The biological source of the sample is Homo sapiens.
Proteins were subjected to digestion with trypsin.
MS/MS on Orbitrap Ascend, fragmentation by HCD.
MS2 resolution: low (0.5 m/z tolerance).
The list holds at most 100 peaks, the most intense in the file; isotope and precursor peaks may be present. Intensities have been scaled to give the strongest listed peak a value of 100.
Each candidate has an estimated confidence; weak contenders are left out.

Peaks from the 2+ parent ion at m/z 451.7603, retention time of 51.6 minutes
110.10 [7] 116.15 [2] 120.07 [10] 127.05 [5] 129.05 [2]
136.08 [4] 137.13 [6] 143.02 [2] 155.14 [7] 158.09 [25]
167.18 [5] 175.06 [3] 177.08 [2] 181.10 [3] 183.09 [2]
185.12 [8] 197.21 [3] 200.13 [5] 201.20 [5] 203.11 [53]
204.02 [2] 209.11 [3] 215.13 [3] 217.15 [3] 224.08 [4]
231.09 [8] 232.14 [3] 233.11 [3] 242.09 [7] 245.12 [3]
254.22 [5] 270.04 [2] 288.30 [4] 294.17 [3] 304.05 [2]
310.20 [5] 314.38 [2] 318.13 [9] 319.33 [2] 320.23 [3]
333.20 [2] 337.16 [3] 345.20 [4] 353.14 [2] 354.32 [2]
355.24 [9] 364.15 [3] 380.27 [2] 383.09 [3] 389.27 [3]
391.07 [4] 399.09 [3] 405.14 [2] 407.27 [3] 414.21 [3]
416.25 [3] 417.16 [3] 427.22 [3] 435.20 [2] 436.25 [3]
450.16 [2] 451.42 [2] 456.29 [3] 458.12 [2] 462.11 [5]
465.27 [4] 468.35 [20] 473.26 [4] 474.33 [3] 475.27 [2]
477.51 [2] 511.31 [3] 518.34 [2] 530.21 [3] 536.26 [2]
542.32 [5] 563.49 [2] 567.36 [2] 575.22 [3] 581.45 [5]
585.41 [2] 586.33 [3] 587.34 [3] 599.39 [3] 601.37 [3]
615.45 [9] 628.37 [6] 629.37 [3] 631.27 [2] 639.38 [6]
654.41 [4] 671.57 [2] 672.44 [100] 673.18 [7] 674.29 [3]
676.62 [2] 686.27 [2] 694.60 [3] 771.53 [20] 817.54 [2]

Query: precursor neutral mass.
Result 901.506 Da; calc: (m/z − 1.00728) × 2.

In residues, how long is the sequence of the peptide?
Peptide length = 8 residues.

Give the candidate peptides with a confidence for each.
MVGFIIGR[Label:13C(6)15N(4)], 99%

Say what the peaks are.
672.44 → y6
203.11 → a2
771.53 → y7
468.35 → y4
120.07 → F immonium
615.45 → y5
355.24 → y3
185.12 → y1
231.09 → b2
242.09 → y2
167.18 → y1-H2O
417.16 → b4-H2O
435.20 → b4

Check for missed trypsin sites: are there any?
Zero missed sites.

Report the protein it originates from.
Far upstream element-binding protein 1 (FUBP1, Q96AE4), residues 111 to 118 (other genes whose proteins hold it: 1).